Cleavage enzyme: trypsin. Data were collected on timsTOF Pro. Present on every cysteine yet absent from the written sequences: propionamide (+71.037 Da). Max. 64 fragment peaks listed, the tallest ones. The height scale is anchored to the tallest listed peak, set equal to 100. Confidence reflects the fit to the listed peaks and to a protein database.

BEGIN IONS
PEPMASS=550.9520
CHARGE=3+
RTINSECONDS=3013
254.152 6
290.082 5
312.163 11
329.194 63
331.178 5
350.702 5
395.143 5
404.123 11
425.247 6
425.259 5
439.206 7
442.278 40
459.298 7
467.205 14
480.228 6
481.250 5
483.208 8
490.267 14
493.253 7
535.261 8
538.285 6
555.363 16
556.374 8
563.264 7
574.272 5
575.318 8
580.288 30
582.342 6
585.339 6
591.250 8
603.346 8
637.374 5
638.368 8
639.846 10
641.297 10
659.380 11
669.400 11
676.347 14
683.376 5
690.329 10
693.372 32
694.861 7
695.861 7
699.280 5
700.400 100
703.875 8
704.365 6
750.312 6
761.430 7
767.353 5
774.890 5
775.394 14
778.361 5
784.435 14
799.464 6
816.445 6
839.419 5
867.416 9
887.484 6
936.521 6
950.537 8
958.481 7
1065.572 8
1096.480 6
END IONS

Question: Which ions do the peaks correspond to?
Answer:
329.19  y3+
442.28  y4+
555.36  y5+
669.40  y6+
784.44  y7+
958.48  y8+
467.21  b4+
580.29  b5+
693.37  b6+
867.42  b7+
1096.48  b9+
312.16  y3-NH3+
425.25  y4-NH3+
563.26  b5-NH3+
676.35  b6-NH3+
483.21  b8-NH3++
439.21  a4+
839.42  a7+
290.08  internal CD
404.12  internal CDN
493.25  internal NQHL
538.29  internal HLIC

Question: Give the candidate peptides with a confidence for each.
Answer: SNQHLICDNLLPGR
Assignment confidence: 0.99
Likely interfering peptide: NMQNVEHVPLSLDR (3+, m/z 551.28): y4+ 490.27, y5+ 603.35, y6+ 700.40, y9+ 1065.57